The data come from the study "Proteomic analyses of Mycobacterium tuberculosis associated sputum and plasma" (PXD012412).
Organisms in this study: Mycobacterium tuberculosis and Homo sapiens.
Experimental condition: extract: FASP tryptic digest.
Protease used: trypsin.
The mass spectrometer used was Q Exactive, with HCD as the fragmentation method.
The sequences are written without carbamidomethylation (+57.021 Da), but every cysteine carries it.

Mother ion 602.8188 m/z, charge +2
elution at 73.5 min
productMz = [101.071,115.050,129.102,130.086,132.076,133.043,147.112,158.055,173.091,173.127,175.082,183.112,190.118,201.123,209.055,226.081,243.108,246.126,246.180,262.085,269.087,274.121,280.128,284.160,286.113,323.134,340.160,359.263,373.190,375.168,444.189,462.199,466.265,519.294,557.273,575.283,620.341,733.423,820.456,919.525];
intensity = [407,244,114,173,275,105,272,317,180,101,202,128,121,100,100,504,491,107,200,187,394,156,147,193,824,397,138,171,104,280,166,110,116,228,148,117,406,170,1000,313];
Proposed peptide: [Carbamyl]-NQVSLTCLVK [90%]
Modifications: carbamylation on the N-terminus
Error: -4.2 ppm
Matched intensity: 64%
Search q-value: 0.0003
Precursor neutral mass: 1203.623 Da
Residues whose order the peaks leave open: none
Peaks accounted for: 101.071 is immonium Q, 129.102 is y1-H2O, 130.086 is y1-NH3, 133.043 is immonium C(cam), 147.112 is y1, 158.055 is b1, 173.127 is int. SL-CO, 183.112 is int. SL-H2O, 201.123 is int. SL, 246.126 is int. CL-CO, 246.180 is y2, 262.085 is int. TC, 269.087 is b2-NH3, 274.121 is int. CL, 286.113 is b2, 359.263 is y3, 373.190 is int. CLV, 375.168 is int. LTC, 462.199 is int. SLTC, 519.294 is y4, 620.341 is y5, 733.423 is y6, 820.456 is y7, 919.525 is y8